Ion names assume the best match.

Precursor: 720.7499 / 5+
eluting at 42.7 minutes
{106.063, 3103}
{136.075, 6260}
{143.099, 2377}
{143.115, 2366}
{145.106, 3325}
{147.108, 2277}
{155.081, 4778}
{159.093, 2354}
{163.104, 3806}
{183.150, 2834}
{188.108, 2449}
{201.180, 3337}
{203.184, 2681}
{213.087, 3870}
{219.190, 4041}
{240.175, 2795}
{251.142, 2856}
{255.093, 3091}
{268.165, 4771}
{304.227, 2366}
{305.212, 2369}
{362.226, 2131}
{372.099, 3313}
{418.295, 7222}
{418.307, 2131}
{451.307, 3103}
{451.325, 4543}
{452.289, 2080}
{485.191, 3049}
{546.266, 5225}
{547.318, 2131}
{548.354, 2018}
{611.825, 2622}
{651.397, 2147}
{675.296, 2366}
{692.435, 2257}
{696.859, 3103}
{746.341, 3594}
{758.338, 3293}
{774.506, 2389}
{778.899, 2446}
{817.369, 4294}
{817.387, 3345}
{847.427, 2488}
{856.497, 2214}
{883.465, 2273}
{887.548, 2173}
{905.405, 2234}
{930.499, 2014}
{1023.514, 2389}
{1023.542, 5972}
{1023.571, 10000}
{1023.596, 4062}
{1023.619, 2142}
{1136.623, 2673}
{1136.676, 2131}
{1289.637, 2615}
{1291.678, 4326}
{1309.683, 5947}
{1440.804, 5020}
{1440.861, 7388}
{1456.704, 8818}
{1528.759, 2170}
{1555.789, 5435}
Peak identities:
| m/z | ion |
|---|---|
| 675.296 | y5 |
| 746.341 | y6 |
| 817.387 | y7 |
| 1289.637 | y11 |
| 547.318 | b6++ |
| 611.825 | b7++ |
| 1309.683 | b8 |
| 1456.704 | b9 |
| 1555.789 | b10 |
| 883.465 | b12++ |
| 1291.678 | b8-H2O |
| 268.165 | internal-LPG |
| 136.075 | imm Y |
| 305.212 | whole tag |
Interpretation: [iTRAQ8plex]-QLRPYMESM[Oxidation]VPLPGIYDPDFIAANQEER - 85%
Precursor mass error: -17.0 ppm; Explained intensity: 26%; Bond coverage: 10 of 27; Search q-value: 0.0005; Neutral mass: 3598.713 Da

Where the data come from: Species sampled: Arachis hypogaea. Sample conditions: run type: fraction series; material: shell; extract: high-pH reversed-phase peptide fraction; itraq channels: mixed treatment conditions. Digestion protease: trypsin. Analysis was carried out on TripleTOF 5600.